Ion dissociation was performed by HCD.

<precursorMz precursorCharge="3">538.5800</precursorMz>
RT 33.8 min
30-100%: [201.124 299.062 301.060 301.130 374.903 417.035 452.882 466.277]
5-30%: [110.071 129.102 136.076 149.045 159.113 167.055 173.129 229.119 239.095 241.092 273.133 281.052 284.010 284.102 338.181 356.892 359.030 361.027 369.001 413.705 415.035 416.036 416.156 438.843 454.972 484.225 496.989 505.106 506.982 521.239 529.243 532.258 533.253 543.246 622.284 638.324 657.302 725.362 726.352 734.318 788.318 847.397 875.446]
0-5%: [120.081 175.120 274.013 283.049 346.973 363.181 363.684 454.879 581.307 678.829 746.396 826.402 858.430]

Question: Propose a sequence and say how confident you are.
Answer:
  YHDISGDTSGDYRK [99%]

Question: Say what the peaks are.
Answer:
b2 301.13
y3 466.28
y6 725.36
y5 638.32
y12^2 657.30
b7 788.32
y13^3 484.23
b3 416.16
imm(H) 110.07
imm(Y) 136.08
b4 529.24
y7^2 413.71
y1-H2O 129.10
a2 273.13
b13^2 734.32
y10^2 543.25
y7 826.40
y4 581.31
y6^2 363.18